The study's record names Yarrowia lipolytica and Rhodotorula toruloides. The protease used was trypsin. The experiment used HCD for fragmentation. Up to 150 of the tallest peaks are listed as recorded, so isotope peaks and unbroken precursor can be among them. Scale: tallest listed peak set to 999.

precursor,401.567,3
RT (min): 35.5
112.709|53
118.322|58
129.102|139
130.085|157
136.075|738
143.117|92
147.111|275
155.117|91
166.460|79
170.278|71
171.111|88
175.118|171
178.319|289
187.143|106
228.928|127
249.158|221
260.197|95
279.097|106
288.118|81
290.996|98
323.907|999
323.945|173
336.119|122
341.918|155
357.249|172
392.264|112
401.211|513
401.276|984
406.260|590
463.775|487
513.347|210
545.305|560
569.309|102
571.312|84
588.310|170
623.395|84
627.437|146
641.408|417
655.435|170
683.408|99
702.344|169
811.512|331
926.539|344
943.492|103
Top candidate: IYDGIQRPLK
Assignment confidence: confident
Molecular formula: C55H91N15O15
Calculated mass: 1201.6819 Da
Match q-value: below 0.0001
Observed mass: 1201.679 Da
Assigned peaks: imm Y 136.075 | y7^2 406.260 | y9^2 545.305 | y8^2 463.775 | y5 641.408 | y8 926.539 | y7 811.512 | y1 147.111 | a2 249.158 | y4 513.347 | y3 357.249 | y1-17 130.085 | y1-18 129.102 | int. YDG 336.119 | int. YD 279.097 | b8 943.492 | y2 260.197 | int. GI-28 143.117 | int. GI 171.111